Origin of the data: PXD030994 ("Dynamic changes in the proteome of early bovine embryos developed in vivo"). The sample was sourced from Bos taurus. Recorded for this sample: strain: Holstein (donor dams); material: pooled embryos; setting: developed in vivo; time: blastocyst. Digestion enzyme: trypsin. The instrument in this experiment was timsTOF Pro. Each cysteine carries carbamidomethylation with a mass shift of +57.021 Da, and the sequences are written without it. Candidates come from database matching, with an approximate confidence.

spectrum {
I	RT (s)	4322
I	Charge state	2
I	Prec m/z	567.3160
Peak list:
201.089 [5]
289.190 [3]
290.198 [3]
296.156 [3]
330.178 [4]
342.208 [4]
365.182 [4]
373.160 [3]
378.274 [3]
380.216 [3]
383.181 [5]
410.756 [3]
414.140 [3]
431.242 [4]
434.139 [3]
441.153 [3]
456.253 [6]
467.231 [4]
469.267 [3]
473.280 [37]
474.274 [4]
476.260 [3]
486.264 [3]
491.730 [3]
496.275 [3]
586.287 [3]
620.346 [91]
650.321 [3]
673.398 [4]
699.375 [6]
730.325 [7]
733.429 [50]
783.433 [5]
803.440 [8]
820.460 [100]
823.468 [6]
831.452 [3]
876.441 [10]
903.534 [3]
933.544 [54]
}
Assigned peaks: y4+ = 473.280 | y5+ = 620.346 | y6+ = 733.429 | y7+ = 820.460 | y8+ = 933.544 | y3-NH3+ = 342.208 | y4-NH3+ = 456.253 | y7-NH3+ = 803.440 | b3-H2O+ = 296.156 | b5-H2O+ = 496.275
Assignment: EALSLFNIAR, probability 99%
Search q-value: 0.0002